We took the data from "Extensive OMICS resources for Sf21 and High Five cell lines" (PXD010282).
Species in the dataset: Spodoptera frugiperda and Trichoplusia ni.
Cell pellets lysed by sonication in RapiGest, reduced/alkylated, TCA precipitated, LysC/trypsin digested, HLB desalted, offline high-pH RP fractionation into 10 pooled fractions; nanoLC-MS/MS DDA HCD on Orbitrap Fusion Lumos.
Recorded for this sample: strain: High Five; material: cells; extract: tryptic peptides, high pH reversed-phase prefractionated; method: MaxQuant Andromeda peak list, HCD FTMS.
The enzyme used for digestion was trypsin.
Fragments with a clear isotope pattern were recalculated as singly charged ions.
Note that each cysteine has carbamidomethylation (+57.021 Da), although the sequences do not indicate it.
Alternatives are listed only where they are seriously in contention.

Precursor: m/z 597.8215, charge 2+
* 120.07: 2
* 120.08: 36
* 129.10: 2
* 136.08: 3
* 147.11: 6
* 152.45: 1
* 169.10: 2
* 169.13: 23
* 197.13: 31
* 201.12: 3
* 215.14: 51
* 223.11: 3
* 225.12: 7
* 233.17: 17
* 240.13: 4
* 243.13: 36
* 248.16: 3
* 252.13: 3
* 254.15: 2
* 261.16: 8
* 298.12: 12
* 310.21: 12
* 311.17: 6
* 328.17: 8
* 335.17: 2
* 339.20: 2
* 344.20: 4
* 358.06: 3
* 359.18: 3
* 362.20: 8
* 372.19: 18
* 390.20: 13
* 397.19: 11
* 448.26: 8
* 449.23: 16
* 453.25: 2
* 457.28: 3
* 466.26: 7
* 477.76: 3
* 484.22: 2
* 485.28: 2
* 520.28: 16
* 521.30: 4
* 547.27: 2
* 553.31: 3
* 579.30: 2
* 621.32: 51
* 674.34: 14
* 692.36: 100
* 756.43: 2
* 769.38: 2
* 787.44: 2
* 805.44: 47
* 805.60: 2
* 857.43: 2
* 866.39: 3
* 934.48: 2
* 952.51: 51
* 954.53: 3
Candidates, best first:
* ELFLATASNTK - 0.99
Modified residues: none
Mass error: -0.6 ppm
Cleavages seen: 9 of 10
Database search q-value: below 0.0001
Source protein: CCAAT/enhancer-binding protein gamma (LOC113494259, A0A7E5VJE1)
Residues: 88-98
Taxon: Trichoplusia ni
Neutral mass: 1193.628 Da
Order taken from the database: E1-L2
Fragment ions: 120.08 = immonium F, 129.10 = y(1)-H2O, 147.11 = y(1), 215.14 = a(2), 225.12 = b(2)-H2O, 233.17 = internal LF-CO, 243.13 = b(2), 248.16 = y(2), 261.16 = internal LF, 344.20 = y(3)-H2O, 362.20 = y(3), 372.19 = b(3)-H2O, 390.20 = b(3), 449.23 = y(4), 485.28 = b(4)-H2O, 520.28 = y(5), 621.32 = y(6), 674.34 = y(7)-H2O, 692.36 = y(7), 787.44 = y(8)-H2O, 805.44 = y(8), 952.51 = y(9)